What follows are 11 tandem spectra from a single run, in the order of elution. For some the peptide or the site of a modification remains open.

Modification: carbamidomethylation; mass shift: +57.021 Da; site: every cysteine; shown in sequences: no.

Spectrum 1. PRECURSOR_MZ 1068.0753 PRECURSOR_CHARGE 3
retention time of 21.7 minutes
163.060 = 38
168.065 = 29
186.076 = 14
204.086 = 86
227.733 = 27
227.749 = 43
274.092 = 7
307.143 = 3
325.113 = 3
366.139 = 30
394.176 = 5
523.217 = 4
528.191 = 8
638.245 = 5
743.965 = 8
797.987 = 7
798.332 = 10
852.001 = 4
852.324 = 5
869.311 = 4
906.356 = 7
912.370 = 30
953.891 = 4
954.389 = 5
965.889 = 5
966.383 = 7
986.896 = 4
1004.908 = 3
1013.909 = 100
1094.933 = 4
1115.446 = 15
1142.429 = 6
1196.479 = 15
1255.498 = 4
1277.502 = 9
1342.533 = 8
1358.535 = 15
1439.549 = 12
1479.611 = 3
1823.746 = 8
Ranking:
  NETHSICLACDESCK plus an N-glycan near 1378 Da; its composition is open [probable, 90%]
Neutral mass: 3201.204 Da
Labelled peaks:
163.060 = 38 <none>
168.065 = 29 <HexNAc-2H2O oxonium>
186.076 = 14 <HexNAc-H2O oxonium>
204.086 = 86 <HexNAc oxonium>
227.733 = 27 <none>
227.749 = 43 <none>
274.092 = 7 <none>
307.143 = 3 <y2+>
325.113 = 3 <none>
366.139 = 30 <HexHexNAc oxonium>
394.176 = 5 <y3+>
523.217 = 4 <y4+>
528.191 = 8 <Hex2HexNAc oxonium>
638.245 = 5 <y5+>
743.965 = 8 <Y2+++>
797.987 = 7 <Y3+++>
798.332 = 10 <none>
852.001 = 4 <Y4+++>
852.324 = 5 <none>
869.311 = 4 <y7+>
906.356 = 7 <none>
912.370 = 30 <Y0++>
953.891 = 4 <none>
954.389 = 5 <none>
965.889 = 5 <none>
966.383 = 7 <none>
986.896 = 4 <none>
1004.908 = 3 <none>
1013.909 = 100 <Y1++>
1094.933 = 4 <none>
1115.446 = 15 <Y2++>
1142.429 = 6 <y9+>
1196.479 = 15 <Y3++>
1255.498 = 4 <y10+>
1277.502 = 9 <Y4++>
1342.533 = 8 <y11+>
1358.535 = 15 <Y5++>
1439.549 = 12 <none>
1479.611 = 3 <y12+>
1823.746 = 8 <Y0+>

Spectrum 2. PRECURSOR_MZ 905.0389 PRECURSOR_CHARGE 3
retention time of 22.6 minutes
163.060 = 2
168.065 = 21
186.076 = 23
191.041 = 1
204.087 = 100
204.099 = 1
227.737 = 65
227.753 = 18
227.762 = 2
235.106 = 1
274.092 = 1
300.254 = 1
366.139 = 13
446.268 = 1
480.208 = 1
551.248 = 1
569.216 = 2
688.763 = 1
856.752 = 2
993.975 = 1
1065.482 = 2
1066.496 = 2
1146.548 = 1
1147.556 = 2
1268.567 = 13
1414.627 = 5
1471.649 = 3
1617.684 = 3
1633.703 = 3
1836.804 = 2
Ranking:
  DAN(+1647.61)LTAMSDK [probable, 90%]
Mass error: +0.3 ppm
Neutral mass: 2712.095 Da
Order not shown by the fragments: D1-T5, M7-K10
Labelled peaks:
163.060 = 2 <none>
168.065 = 21 <HexNAc-2H2O oxonium>
186.076 = 23 <HexNAc-H2O oxonium>
191.041 = 1 <none>
204.087 = 100 <HexNAc oxonium>
204.099 = 1 <none>
227.737 = 65 <none>
227.753 = 18 <none>
227.762 = 2 <none>
235.106 = 1 <none>
274.092 = 1 <none>
300.254 = 1 <none>
366.139 = 13 <HexHexNAc oxonium>
446.268 = 1 <none>
480.208 = 1 <y4+>
551.248 = 1 <y5+>
569.216 = 2 <none>
688.763 = 1 <none>
856.752 = 2 <none>
993.975 = 1 <none>
1065.482 = 2 <Y0+>
1066.496 = 2 <none>
1146.548 = 1 <none>
1147.556 = 2 <none>
1268.567 = 13 <Y1+>
1414.627 = 5 <Y1+Fuc+>
1471.649 = 3 <Y2+>
1617.684 = 3 <Y2+Fuc+>
1633.703 = 3 <Y3+>
1836.804 = 2 <none>

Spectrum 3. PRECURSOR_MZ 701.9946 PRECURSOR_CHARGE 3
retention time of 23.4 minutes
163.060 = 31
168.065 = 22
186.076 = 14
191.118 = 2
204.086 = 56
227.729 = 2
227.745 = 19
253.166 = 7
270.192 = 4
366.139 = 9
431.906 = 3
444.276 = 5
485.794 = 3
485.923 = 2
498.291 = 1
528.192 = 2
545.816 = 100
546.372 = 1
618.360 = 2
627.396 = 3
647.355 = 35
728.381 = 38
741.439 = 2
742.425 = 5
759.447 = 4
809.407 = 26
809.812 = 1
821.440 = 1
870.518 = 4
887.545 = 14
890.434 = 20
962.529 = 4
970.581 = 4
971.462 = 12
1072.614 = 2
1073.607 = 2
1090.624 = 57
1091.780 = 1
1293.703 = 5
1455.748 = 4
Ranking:
  LRPLFN(+1216.42)K [probable, 90%]
Mass error: +0.1 ppm
Neutral mass: 2102.962 Da
Order not shown by the fragments: L1-R2, P3-F5
Labelled peaks:
163.060 = 31 <none>
168.065 = 22 <HexNAc-2H2O oxonium>
186.076 = 14 <HexNAc-H2O oxonium>
191.118 = 2 <none>
204.086 = 56 <HexNAc oxonium>
227.729 = 2 <none>
227.745 = 19 <none>
253.166 = 7 <b2-NH3+>
270.192 = 4 <b2+>
366.139 = 9 <HexHexNAc oxonium>
431.906 = 3 <Y2+++>
444.276 = 5 <Y0++>
485.794 = 3 <none>
485.923 = 2 <Y3+++>
498.291 = 1 <none>
528.192 = 2 <Hex2HexNAc oxonium>
545.816 = 100 <Y1++>
546.372 = 1 <none>
618.360 = 2 <y5+>
627.396 = 3 <b5+>
647.355 = 35 <Y2++>
728.381 = 38 <Y3++>
741.439 = 2 <b6+>
742.425 = 5 <none>
759.447 = 4 <none>
809.407 = 26 <Y4++>
809.812 = 1 <none>
821.440 = 1 <none>
870.518 = 4 <none>
887.545 = 14 <Y0+>
890.434 = 20 <Y5++>
962.529 = 4 <none>
970.581 = 4 <none>
971.462 = 12 <none>
1072.614 = 2 <none>
1073.607 = 2 <none>
1090.624 = 57 <Y1+>
1091.780 = 1 <none>
1293.703 = 5 <Y2+>
1455.748 = 4 <Y3+>

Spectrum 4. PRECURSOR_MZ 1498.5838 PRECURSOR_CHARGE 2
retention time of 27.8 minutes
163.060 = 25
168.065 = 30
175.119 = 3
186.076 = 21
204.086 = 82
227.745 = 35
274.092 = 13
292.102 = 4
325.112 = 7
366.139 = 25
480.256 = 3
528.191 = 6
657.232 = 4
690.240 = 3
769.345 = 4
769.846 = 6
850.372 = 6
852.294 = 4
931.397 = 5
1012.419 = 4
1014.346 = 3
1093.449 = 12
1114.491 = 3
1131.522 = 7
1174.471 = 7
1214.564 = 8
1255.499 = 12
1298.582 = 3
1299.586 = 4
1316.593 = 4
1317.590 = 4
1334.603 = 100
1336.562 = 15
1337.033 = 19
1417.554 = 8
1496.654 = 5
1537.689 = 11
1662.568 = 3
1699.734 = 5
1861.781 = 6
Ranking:
  YSGVNMTGFR plus an N-glycan near 1865 Da; its composition is open [probable, 90%]
Neutral mass: 2995.153 Da
Labelled peaks:
163.060 = 25 <none>
168.065 = 30 <HexNAc-2H2O oxonium>
175.119 = 3 <y1+>
186.076 = 21 <HexNAc-H2O oxonium>
204.086 = 82 <HexNAc oxonium>
227.745 = 35 <none>
274.092 = 13 <none>
292.102 = 4 <none>
325.112 = 7 <none>
366.139 = 25 <HexHexNAc oxonium>
480.256 = 3 <y4+>
528.191 = 6 <Hex2HexNAc oxonium>
657.232 = 4 <none>
690.240 = 3 <none>
769.345 = 4 <Y2++>
769.846 = 6 <Y2++ M+1>
850.372 = 6 <Y3++>
852.294 = 4 <none>
931.397 = 5 <Y4++>
1012.419 = 4 <Y5++>
1014.346 = 3 <none>
1093.449 = 12 <none>
1114.491 = 3 <none>
1131.522 = 7 <Y0+>
1174.471 = 7 <none>
1214.564 = 8 <none>
1255.499 = 12 <none>
1298.582 = 3 <none>
1299.586 = 4 <none>
1316.593 = 4 <none>
1317.590 = 4 <none>
1334.603 = 100 <Y1+>
1336.562 = 15 <none>
1337.033 = 19 <none>
1417.554 = 8 <none>
1496.654 = 5 <none>
1537.689 = 11 <Y2+>
1662.568 = 3 <none>
1699.734 = 5 <Y3+>
1861.781 = 6 <Y4+>

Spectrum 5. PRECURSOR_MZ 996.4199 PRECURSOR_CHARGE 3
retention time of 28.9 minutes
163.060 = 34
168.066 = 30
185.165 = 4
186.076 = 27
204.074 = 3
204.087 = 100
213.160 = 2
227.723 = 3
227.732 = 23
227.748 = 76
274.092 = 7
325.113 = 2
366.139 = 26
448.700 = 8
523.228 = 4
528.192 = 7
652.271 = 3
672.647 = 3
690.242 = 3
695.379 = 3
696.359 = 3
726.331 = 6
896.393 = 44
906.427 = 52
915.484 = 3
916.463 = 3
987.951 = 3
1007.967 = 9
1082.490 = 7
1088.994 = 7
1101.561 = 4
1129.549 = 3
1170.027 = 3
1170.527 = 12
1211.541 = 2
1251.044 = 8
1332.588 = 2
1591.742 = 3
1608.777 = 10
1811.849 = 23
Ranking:
  LVAN(+1378.48)ESVPFETSCR [probable, 90%]
Mass error: +0.3 ppm
Neutral mass: 2986.238 Da
Order not shown by the fragments: L1-V2, A3-N4, S6-V7, P8-F9, T11-R14
Labelled peaks:
163.060 = 34 <none>
168.066 = 30 <HexNAc-2H2O oxonium>
185.165 = 4 <a2+>
186.076 = 27 <HexNAc-H2O oxonium>
204.074 = 3 <none>
204.087 = 100 <HexNAc oxonium>
213.160 = 2 <b2+>
227.723 = 3 <none>
227.732 = 23 <none>
227.748 = 76 <none>
274.092 = 7 <none>
325.113 = 2 <none>
366.139 = 26 <HexHexNAc oxonium>
448.700 = 8 <y7++>
523.228 = 4 <y4+>
528.192 = 7 <Hex2HexNAc oxonium>
652.271 = 3 <y5+>
672.647 = 3 <none>
690.242 = 3 <none>
695.379 = 3 <none>
696.359 = 3 <b7-NH3+>
726.331 = 6 <Y3+++>
896.393 = 44 <y7+>
906.427 = 52 <Y1++>
915.484 = 3 <none>
916.463 = 3 <none>
987.951 = 3 <none>
1007.967 = 9 <Y2++>
1082.490 = 7 <y9+>
1088.994 = 7 <Y3++>
1101.561 = 4 <none>
1129.549 = 3 <none>
1170.027 = 3 <Y4++>
1170.527 = 12 <none>
1211.541 = 2 <y10+>
1251.044 = 8 <Y5++>
1332.588 = 2 <none>
1591.742 = 3 <none>
1608.777 = 10 <Y0+>
1811.849 = 23 <Y1+>

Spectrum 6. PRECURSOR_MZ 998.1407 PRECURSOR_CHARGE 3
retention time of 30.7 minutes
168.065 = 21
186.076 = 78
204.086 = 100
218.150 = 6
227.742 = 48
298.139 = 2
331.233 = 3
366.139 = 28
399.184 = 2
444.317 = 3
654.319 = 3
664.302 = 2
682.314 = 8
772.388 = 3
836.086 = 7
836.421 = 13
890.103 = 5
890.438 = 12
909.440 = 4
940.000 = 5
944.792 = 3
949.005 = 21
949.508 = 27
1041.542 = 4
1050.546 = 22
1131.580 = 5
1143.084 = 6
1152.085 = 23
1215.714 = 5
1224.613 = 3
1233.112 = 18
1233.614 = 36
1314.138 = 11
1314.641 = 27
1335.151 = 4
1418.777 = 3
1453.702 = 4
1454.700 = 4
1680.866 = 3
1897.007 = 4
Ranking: not identified
Neutral mass: 2991.400 Da

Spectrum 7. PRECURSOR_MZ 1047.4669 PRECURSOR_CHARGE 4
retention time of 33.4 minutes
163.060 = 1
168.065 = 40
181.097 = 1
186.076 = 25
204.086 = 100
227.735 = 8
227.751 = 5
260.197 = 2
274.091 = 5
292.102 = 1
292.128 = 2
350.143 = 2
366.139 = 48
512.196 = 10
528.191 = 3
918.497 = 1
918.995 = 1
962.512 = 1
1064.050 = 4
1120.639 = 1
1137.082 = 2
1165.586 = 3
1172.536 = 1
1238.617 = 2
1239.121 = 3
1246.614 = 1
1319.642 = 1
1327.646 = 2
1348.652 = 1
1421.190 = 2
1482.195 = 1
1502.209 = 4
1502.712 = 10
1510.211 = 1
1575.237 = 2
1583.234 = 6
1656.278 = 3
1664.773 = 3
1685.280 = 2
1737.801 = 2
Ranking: not identified
Neutral mass: 4185.838 Da

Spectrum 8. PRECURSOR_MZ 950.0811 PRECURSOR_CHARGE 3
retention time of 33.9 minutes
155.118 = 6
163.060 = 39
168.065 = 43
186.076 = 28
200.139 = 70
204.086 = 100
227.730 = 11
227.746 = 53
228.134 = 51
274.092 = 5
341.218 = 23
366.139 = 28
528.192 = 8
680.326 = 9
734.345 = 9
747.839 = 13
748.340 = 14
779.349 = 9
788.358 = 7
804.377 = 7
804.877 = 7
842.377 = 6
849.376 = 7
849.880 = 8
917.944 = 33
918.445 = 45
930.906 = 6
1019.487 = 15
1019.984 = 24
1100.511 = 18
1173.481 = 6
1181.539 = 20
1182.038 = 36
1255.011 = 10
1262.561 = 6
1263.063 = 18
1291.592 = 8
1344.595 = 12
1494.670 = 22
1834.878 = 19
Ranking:
  NILPGMN(+1216.42)ISCTFHK [probable, 90%]
Mass error: +0.9 ppm
Neutral mass: 2847.221 Da
Order not shown by the fragments: N1-I2, P4-I8, S9-K14
Labelled peaks:
155.118 = 6 <none>
163.060 = 39 <none>
168.065 = 43 <HexNAc-2H2O oxonium>
186.076 = 28 <HexNAc-H2O oxonium>
200.139 = 70 <a2+>
204.086 = 100 <HexNAc oxonium>
227.730 = 11 <none>
227.746 = 53 <none>
228.134 = 51 <b2+>
274.092 = 5 <none>
341.218 = 23 <b3+>
366.139 = 28 <HexHexNAc oxonium>
528.192 = 8 <Hex2HexNAc oxonium>
680.326 = 9 <none>
734.345 = 9 <b13-H2O++>
747.839 = 13 <none>
748.340 = 14 <none>
779.349 = 9 <y6+>
788.358 = 7 <none>
804.377 = 7 <none>
804.877 = 7 <none>
842.377 = 6 <none>
849.376 = 7 <none>
849.880 = 8 <none>
917.944 = 33 <Y1++>
918.445 = 45 <Y1++ M+1>
930.906 = 6 <none>
1019.487 = 15 <Y2++>
1019.984 = 24 <Y2++ M+1>
1100.511 = 18 <none>
1173.481 = 6 <none>
1181.539 = 20 <Y4++>
1182.038 = 36 <Y4++ M+1>
1255.011 = 10 <none>
1262.561 = 6 <Y5++>
1263.063 = 18 <none>
1291.592 = 8 <y11+>
1344.595 = 12 <none>
1494.670 = 22 <none>
1834.878 = 19 <Y1+>

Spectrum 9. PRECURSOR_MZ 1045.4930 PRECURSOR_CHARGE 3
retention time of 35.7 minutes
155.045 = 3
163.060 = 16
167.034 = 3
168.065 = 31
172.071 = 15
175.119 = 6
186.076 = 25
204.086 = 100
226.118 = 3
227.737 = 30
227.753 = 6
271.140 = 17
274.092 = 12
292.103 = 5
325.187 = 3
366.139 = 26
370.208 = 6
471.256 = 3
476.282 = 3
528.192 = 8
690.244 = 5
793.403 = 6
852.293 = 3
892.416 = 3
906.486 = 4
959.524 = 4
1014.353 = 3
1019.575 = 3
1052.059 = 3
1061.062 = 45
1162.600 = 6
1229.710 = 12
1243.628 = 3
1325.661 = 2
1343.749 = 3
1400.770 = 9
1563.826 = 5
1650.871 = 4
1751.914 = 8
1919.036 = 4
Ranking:
  GNVVTSYGNPILLNSTIR with an N-glycan of about 1216 Da, composition not settled [probable, 90%]
Neutral mass: 3133.457 Da
Labelled peaks:
155.045 = 3 <b2-NH3+>
163.060 = 16 <none>
167.034 = 3 <none>
168.065 = 31 <HexNAc-2H2O oxonium>
172.071 = 15 <b2+>
175.119 = 6 <y1+>
186.076 = 25 <HexNAc-H2O oxonium>
204.086 = 100 <HexNAc oxonium>
226.118 = 3 <none>
227.737 = 30 <none>
227.753 = 6 <none>
271.140 = 17 <b3+>
274.092 = 12 <none>
292.103 = 5 <none>
325.187 = 3 <int NPI>
366.139 = 26 <HexHexNAc oxonium>
370.208 = 6 <b4+>
471.256 = 3 <b5+>
476.282 = 3 <y4+>
528.192 = 8 <Hex2HexNAc oxonium>
690.244 = 5 <none>
793.403 = 6 <none>
852.293 = 3 <none>
892.416 = 3 <b9+>
906.486 = 4 <none>
959.524 = 4 <Y0++>
1014.353 = 3 <none>
1019.575 = 3 <none>
1052.059 = 3 <none>
1061.062 = 45 <Y1++>
1162.600 = 6 <Y2++>
1229.710 = 12 <none>
1243.628 = 3 <Y3++>
1325.661 = 2 <none>
1343.749 = 3 <none>
1400.770 = 9 <none>
1563.826 = 5 <none>
1650.871 = 4 <none>
1751.914 = 8 <none>
1919.036 = 4 <none>

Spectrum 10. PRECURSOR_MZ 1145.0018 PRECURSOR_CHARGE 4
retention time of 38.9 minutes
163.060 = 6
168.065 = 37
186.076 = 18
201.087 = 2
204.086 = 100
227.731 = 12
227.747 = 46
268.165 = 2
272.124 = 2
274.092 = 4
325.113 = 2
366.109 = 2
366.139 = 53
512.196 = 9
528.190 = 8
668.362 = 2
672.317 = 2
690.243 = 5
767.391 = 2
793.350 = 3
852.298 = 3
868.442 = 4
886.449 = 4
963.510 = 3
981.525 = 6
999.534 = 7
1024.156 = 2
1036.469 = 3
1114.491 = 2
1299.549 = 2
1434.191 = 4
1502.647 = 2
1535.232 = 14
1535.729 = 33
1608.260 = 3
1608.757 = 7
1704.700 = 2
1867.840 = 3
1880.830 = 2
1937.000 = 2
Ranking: unassigned
Neutral mass: 4575.978 Da

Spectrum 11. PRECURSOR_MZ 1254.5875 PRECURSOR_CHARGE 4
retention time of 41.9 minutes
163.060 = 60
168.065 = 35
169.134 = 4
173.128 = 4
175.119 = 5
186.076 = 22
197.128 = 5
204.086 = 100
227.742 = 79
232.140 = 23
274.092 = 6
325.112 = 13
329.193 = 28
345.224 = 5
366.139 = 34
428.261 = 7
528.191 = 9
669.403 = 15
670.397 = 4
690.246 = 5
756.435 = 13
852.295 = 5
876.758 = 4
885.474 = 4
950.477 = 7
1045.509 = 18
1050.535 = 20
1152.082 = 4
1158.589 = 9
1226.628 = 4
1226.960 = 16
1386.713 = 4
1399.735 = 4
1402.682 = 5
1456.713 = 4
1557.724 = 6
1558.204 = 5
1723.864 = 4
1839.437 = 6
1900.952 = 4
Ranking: no peptide assigned
Neutral mass: 5014.321 Da

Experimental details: Digestion protease: trypsin. Which fragmentation method? HCD.